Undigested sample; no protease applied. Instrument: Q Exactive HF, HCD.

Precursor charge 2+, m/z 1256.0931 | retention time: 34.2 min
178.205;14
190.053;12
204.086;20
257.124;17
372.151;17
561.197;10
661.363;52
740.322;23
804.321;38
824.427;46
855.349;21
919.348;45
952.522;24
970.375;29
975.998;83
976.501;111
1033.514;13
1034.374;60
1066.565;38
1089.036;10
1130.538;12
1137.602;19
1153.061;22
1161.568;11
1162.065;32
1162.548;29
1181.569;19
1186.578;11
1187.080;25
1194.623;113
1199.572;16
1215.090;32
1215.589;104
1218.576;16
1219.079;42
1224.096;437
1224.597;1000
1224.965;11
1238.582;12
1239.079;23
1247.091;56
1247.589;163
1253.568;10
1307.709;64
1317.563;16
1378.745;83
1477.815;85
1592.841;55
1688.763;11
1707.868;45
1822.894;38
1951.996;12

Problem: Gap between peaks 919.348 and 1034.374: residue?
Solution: A difference of 115.026 is observed; it matches aspartate (D), residue mass 115.027.

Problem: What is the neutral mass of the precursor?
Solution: By the relation M = (m/z − 1.00728) × 2, M is 2510.172 Da.

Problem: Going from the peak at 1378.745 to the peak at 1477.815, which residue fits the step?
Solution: The peaks are 99.070 apart, matching valine (V) with residue mass 99.068.

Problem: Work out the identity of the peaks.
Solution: 190.053 = b1, 372.151 = int(QQD), 561.197 = b4, 661.363 = y7, 740.322 = b6-CH4SO, 804.321 = b6, 824.427 = y8, 855.349 = b7-CH4SO, 919.348 = b7, 952.522 = y9, 970.375 = b8-CH4SO, 975.998 = y19 2+, 976.501 = y19 2+ isotope, 1033.514 = y20 2+, 1034.374 = b8, 1066.565 = y10, 1089.036 = y21-NH3 2+, 1137.602 = y11, 1153.061 = y22-NH3 2+, 1161.568 = y22 2+, 1194.623 = y12, 1218.576 = b22 2+, 1219.079 = b22 2+ isotope, 1224.096 = precursor-CH4SO 2+, 1224.597 = precursor-CH4SO 2+ isotope, 1247.091 = precursor-H2O 2+, 1247.589 = precursor-NH3 2+, 1253.568 = b11-CH4SO, 1307.709 = y13, 1317.563 = b11, 1378.745 = y14, 1477.815 = y15, 1592.841 = y16, 1707.868 = y17, 1822.894 = y18

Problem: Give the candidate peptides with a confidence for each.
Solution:
#1 (ac)-M(ox)QQDKDDDVALGANKYGTRSALG, 0.99